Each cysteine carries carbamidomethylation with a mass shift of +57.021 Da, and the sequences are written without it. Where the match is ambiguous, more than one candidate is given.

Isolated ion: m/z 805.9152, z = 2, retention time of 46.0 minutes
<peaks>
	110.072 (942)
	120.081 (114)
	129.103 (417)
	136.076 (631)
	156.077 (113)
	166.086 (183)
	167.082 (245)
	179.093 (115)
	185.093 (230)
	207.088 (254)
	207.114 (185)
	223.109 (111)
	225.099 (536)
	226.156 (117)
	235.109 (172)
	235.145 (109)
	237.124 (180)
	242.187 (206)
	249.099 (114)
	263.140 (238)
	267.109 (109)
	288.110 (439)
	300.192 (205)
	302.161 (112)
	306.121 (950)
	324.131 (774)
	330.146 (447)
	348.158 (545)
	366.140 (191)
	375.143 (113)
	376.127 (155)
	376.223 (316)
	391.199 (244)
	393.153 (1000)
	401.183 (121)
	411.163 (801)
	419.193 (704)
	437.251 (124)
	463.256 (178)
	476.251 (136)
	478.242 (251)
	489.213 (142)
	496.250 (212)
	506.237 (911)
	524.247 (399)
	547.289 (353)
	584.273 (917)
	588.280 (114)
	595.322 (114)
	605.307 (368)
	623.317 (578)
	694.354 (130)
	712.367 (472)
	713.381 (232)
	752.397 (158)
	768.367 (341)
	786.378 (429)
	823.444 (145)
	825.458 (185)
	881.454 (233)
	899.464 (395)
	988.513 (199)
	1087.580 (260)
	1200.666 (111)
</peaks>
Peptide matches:
#1 GEHSIVYLKPSYAF | firm, 98%
Mods: none | Elemental formula: C77H111N17O21 | Calculated monoisotopic mass: 1609.8140 Da | Mass error: +1.1 ppm | Explained intensity: 83% | Source protein: Peptidyl-prolyl cis-trans isomerase FKBP4 (FKBP4, Q02790) | Protein's organism: Homo sapiens | Measured neutral mass: 1609.816 Da | Residues whose order the peaks leave open: G1-H3, P10-Y12
Assignments:
393.153  b4-H2O
306.121  b3-H2O
110.072  immonium H
584.273  y5
506.237  b5-H2O
411.163  b4
324.131  b3
419.193  internal PSYA
136.076  immonium Y
623.317  b6
348.158  internal PSY
225.099  internal HS
712.367  y6
330.146  internal PSY-H2O
786.378  b7
524.247  b5
899.464  b8
605.307  b6-H2O
768.367  b7-H2O
376.223  internal IVY
1087.580  y9
207.088  internal HS-H2O
167.082  internal PS-H2O
263.140  internal VY
881.454  b8-H2O
185.093  internal PS
496.250  a5
242.187  internal LK
300.192  internal SIV
988.513  y8
207.114  internal YA-CO
825.458  y7
166.086  y1
237.124  y2
463.256  internal SIVY
235.109  internal YA
476.251  internal KPSY
694.354  y6-H2O
437.251  internal HSIV
226.156  internal KP
249.099  internal EH-H2O
120.081  immonium F
595.322  a6
1200.666  y10
235.145  internal VY-CO
267.109  internal EH

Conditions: The material is from Homo sapiens. Fragmentation: HCD.